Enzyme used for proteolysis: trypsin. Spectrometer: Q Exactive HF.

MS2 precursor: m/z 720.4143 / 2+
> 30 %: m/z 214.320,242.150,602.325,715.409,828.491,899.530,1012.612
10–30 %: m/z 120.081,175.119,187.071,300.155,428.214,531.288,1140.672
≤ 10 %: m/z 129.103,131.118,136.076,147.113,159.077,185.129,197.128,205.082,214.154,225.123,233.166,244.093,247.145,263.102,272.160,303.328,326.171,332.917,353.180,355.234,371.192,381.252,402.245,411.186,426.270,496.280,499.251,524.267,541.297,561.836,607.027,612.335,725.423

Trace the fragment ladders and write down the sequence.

The precursor has m/z 720.4143 and charge 2+, which gives a neutral mass of 1438.814 Da.

The y ladder begins at 19.018 (water plus a proton) and is read from the C-terminus:
y1 175.119: +156.101 = R
y3 402.245: +227.126 = maybe A + R, or L/I + N, or Q + V; order not shown
y4 531.288: +129.043 = E
y5 602.325: +71.037 = A
y6 715.409: +113.084 = L/I
y7 828.491: +113.082 = L/I
y8 899.530: +71.039 = A
y9 1012.612: +113.082 = L/I
y10 1140.672: +128.060 = Q
Subtract the last y ion from the whole peptide (MH+): 299.15 = maybe L/I + W; order not shown

Beginning at a proton (1.007), read the b ions from the N-terminus:
b ion 187.071: +186.064 = maybe W, or A + D, or E + G; order not shown
b ion 300.155: +113.084 = L/I
b ion 428.214: +128.059 = Q
b ion 541.297: +113.083 = L/I
b ion 612.335: +71.038 = A
b ion 725.423: +113.088 = L/I

Sequence with mass gaps: {186.064}LQLALLAE{227.126}R. Leu and Ile weigh the same, so both are written L.

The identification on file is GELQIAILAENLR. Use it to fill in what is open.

GE accounts for the 186.064 gap (calc. 186.064).
NL accounts for the 227.126 gap (calc. 227.127).
Its calculated mass is 1438.814 Da, and the precursor gives 1438.814.

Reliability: 0.99
Peak assignments:
- a2, 159.08
- y1, 175.12
- internal IA, 185.13
- b2, 187.07
- internal LQ-CO, 214.15
- internal LQ, 242.15
- internal EN, 244.09
- a3, 272.16
- b3, 300.16
- internal ELQ-H2O, 353.18
- internal LQI, 355.23
- internal ELQ, 371.19
- y3, 402.25
- b4-NH3, 411.19
- internal LQIA, 426.27
- b4, 428.21
- b5-NH3, 524.27
- y4, 531.29
- b5, 541.30
- y10-H2O++, 561.84
- y5, 602.33
- b6, 612.34
- y6, 715.41
- b7, 725.42
- y7, 828.49
- y8, 899.53
- y9, 1012.61
- y10, 1140.67